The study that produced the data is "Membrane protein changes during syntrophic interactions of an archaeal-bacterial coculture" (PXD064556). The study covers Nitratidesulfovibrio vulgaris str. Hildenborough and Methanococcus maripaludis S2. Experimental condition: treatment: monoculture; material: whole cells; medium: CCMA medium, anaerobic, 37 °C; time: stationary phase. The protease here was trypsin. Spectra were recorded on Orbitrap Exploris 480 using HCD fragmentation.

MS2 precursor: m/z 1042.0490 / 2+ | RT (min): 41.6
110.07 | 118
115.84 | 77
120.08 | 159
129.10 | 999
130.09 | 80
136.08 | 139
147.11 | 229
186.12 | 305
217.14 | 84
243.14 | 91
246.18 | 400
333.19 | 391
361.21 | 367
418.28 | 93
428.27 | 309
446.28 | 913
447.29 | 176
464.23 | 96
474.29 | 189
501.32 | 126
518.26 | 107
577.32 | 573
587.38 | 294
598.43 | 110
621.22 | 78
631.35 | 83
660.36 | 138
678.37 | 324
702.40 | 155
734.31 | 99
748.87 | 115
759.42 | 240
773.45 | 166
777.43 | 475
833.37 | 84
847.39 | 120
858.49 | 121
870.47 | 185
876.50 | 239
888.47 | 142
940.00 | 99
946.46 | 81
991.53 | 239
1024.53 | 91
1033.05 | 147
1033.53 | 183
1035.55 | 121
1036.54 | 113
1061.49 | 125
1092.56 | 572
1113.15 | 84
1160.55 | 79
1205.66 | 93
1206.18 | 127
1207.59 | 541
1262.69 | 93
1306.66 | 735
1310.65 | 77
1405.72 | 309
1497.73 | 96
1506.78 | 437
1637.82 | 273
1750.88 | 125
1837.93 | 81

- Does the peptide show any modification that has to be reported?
  None to report.

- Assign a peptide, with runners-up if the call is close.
  FGKLMTVVDGFDADLIDVK
Confidence: almost certain, 99%

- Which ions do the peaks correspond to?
  120.08 [immonium F], 129.10 [y1-18], 130.09 [y1-17], 147.11 [y1], 186.12 [int. GK], 246.18 [y2], 333.19 [b3], 361.21 [y3], 418.28 [a4], 428.27 [b4-18], 446.28 [b4], 474.29 [y4], 577.32 [b5], 587.38 [y5], 660.36 [b6-18], 678.37 [b6], 702.40 [y6], 748.87 [b14^2+], 759.42 [b7-18], 773.45 [y7], 777.43 [b7], 858.49 [b8-18], 870.47 [y8-18], 876.50 [b8], 888.47 [y8], 940.00 [y17^2+], 991.53 [b9], 1033.05 [precursor-18^2+], 1033.53 [precursor-17^2+], 1092.56 [y10], 1207.59 [y11], 1306.66 [y12], 1310.65 [b12], 1405.72 [y13], 1506.78 [y14], 1637.82 [y15], 1750.88 [y16], 1837.93 [b17]

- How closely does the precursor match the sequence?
  The calculated m/z is 1042.0426, so the error is +6.1 ppm.